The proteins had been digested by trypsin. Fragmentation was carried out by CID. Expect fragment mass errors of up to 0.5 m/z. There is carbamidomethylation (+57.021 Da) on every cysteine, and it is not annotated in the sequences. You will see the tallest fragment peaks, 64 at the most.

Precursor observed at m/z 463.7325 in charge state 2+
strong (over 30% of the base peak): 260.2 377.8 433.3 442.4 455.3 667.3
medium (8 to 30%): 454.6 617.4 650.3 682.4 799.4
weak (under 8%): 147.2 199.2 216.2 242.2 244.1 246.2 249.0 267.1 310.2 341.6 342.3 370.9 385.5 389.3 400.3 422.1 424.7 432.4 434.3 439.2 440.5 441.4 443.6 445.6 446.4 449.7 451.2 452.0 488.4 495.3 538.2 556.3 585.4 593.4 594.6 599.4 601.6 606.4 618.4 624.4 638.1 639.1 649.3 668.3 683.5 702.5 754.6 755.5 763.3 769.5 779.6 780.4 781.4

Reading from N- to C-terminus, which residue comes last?
Lysine, i.e. K.

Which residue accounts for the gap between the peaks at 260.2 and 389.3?
With a residue mass of 129.0, glutamate (E) matches the gap of 129.1.

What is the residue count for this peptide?
The peptide has 7 residues.

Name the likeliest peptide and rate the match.
1) (+43.01)-EHEVEIK: 90%

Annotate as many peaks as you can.
667.3: b5
377.8: y6(2+)
260.2: y2
454.6: parent-H2O(2+)
617.4: y5
650.3: b5-NH3
538.2: b4
780.4: b6
439.2: b3
310.2: b2
242.2: y2-H2O
668.3: b5+i
147.2: y1
781.4: b6+i
618.4: y5+i
389.3: y3
599.4: y5-H2O
649.3: b5-H2O

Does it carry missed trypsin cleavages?
No site was missed.